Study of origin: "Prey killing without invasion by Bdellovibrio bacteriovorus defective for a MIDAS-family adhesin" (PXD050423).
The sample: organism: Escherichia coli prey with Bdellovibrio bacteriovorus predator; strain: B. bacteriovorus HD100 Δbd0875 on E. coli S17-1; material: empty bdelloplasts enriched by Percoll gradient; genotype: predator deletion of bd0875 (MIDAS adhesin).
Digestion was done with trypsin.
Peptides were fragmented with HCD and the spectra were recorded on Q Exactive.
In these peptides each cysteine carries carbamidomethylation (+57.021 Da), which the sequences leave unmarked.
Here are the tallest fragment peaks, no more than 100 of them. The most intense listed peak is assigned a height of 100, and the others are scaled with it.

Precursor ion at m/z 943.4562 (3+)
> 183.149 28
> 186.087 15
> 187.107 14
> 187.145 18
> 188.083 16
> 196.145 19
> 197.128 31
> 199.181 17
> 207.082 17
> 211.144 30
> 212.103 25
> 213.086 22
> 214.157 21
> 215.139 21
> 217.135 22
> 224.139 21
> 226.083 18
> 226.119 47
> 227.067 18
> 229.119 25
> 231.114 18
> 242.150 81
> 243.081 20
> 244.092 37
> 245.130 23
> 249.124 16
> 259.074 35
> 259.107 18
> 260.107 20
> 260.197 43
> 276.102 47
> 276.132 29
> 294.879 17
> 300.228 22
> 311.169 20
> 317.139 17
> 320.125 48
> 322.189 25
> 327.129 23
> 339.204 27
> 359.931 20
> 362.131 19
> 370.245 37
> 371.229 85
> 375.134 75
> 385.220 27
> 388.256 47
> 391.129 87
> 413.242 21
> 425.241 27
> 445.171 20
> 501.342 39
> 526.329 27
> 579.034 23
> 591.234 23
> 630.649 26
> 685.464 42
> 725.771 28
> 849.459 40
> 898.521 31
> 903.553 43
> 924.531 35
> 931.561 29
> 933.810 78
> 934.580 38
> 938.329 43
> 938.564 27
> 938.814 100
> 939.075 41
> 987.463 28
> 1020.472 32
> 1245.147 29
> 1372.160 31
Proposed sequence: M[Oxidation]QDYTLEADEGRDMMLLDALIQLK
ID confidence: 35%
Close rivals: MQDYTLEADEGRDMM[Oxidation]LLDALIQLK (35%); MQDYTLEADEGRDM[Oxidation]MLLDALIQLK (20%)
Neutral mass: 2827.347 Da
Marked peaks for the first candidate:
ion	m/z
b2-CH4SO	212.10
b2-NH3	259.07
y2	260.20
b2	276.10
b3-CH4SO	327.13
y3-H2O	370.25
y3-NH3	371.23
y3	388.26
b3	391.13
y4	501.34
y6	685.46